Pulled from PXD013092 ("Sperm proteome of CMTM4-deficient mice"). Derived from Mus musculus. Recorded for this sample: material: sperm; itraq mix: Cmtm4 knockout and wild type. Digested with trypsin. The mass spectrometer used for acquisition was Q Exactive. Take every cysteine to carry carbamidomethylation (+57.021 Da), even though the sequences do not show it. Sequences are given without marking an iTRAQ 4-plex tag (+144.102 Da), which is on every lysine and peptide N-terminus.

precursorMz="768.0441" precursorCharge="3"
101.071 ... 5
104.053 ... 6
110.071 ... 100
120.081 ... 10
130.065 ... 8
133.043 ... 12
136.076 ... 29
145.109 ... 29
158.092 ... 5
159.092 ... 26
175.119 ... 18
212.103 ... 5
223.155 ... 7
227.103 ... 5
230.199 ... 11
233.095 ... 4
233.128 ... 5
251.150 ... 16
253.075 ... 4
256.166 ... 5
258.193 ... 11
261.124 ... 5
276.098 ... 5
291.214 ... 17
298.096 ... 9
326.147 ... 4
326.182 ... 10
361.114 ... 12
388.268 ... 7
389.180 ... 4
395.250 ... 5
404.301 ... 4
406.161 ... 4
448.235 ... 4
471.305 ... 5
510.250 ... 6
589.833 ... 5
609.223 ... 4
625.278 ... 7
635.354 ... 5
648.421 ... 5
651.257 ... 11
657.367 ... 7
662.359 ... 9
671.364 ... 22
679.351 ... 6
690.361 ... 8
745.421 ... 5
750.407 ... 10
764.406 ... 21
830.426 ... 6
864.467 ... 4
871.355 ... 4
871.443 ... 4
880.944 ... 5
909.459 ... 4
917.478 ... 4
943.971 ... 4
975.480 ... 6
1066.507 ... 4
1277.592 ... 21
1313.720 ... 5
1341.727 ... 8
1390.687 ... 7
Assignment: LHCLGRPLSYWMTGCHLG
Posterior probability: 90%
Alternative assignments: none
Elemental formula: C99[13C]3H156N29[15N]O25S3 | Explained intensity: 55% | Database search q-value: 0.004 | Protein: Lysozyme-like protein 6 (Lyzl6, Q9DA11) | Precursor neutral mass: 2301.110 Da | Residues whose order the peaks leave open: C3-S9, M12-C15, H16-G18
Annotation:
m/z 110.071: Imm-H
m/z 136.076: Imm-Y
m/z 145.109: tag ion
m/z 159.092: Imm-W
m/z 671.364: b10^2+
m/z 764.406: b11^2+
m/z 251.150: int HL
m/z 133.043: Imm-C(cam)
m/z 258.193: b1
m/z 230.199: a1
m/z 326.182: y3
m/z 298.096: int HC
m/z 662.359: b10-18^2+
m/z 1341.727: b10
m/z 223.155: int HL-28
m/z 104.053: Imm-M
m/z 589.833: b9^2+
m/z 395.250: b2
m/z 1313.720: a10
m/z 871.443: b13-18^2+
m/z 864.467: b6-17
m/z 233.095: int MT